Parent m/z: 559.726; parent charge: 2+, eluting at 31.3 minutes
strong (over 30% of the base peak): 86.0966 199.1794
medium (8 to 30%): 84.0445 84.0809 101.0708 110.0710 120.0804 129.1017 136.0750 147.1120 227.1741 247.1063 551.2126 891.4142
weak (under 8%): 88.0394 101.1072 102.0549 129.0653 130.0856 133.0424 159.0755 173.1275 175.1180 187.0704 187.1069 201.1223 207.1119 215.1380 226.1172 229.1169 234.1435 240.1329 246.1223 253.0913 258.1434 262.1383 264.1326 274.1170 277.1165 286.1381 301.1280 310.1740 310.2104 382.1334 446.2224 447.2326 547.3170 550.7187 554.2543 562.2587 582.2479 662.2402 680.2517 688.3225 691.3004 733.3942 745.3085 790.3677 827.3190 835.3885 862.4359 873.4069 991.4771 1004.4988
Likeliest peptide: QYFEC[Carbamidomethyl]EDK (confidence 99%)
Elemental formula: C48H67N11O18S; Backbone bonds with an ion: 5 of 7; From protein: Tubulin folding cofactor B (TBCB, A0A671VWR8); Taxon: Sparus aurata; Observed mass: 1117.437 Da; Order taken from the database: Q1-Y2, C5-E6
Explained peaks: {"y1": 147.1120, "y2": 262.1383, "y4": 551.2126, "y5": 680.2517, "y6": 827.3190, "y1-H2O": 129.1017, "y1-NH3": 130.0856, "y5-H2O": 662.2402, "b2-H2O": 274.1170, "a1": 101.0708, "a2": 264.1326, "parent-H2O(2+)": 550.7187, "E-H2O immonium": 84.0445, "K-NH3 immonium": 84.0809, "D immonium": 88.0394, "K immonium": 101.1072, "E immonium": 102.0549, "F immonium": 120.0804, "C(cam) immonium": 133.0424, "Y immonium": 136.0750}
Another precursor seems to contribute: IITVEDHYK [z=2] - b2 227.1741, y2 310.1740, y3 447.2326, y4 562.2587, y5 691.3004, y6 790.3677, y7 891.4142, y8 1004.4988

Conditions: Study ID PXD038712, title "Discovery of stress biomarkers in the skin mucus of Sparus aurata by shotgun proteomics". Organism: Sparus aurata. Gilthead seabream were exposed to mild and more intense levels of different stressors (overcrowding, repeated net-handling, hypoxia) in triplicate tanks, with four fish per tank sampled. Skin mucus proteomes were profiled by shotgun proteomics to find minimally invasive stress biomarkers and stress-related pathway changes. Sample details: material: skin mucus; treatment: hypoxia. The sample was digested using trypsin. Run on Q Exactive.